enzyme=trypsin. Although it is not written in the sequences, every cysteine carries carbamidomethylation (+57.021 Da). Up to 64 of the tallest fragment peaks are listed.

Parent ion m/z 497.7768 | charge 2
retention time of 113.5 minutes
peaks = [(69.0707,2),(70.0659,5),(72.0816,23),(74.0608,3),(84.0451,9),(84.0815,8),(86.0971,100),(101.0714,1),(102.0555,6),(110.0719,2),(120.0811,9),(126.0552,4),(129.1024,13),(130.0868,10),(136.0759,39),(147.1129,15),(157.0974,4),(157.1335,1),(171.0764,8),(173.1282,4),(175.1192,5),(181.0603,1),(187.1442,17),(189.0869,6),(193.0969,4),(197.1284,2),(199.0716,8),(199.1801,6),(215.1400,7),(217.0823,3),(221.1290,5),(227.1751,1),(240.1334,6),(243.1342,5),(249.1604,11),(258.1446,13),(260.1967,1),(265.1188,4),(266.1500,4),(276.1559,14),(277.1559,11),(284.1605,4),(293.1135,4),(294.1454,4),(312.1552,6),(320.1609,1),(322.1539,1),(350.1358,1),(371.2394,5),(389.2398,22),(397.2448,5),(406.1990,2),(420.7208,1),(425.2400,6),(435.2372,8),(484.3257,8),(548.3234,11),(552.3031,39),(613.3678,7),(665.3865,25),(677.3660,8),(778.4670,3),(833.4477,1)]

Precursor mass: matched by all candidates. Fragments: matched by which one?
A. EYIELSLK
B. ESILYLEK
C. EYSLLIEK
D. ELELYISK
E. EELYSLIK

(B)
Compare the matched b and y ions: 4 for A, 7 for B, 4 for C, 2 for D and 2 for E.

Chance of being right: 99%
Marked peaks:
mz,ion
147.1129,y1
276.1559,y2
389.2398,y3
552.3031,y4
665.3865,y5
778.4670,y6
217.0823,b2
129.1024,y1-H2O
130.0868,y1-NH3
258.1446,y2-H2O
199.0716,b2-H2O
312.1552,b3-H2O
425.2400,b4-H2O
102.0555,a1
189.0869,a2
199.1801,internal IL-CO
215.1400,internal LE-CO
227.1751,internal IL
243.1342,internal LE
249.1604,internal LY-CO
277.1559,internal LY
406.1990,internal YLE
84.0451,immonium E-H2O
84.0815,immonium K-NH3
86.0971,immonium L/I
136.0759,immonium Y
Likely interfering peptide: VGYEIIM[Oxidation]R (2+), giving b2 157.0974, y1 175.1192, b3 320.1609, y2 322.1539, y3 435.2372, y4 548.3234, y5 677.3660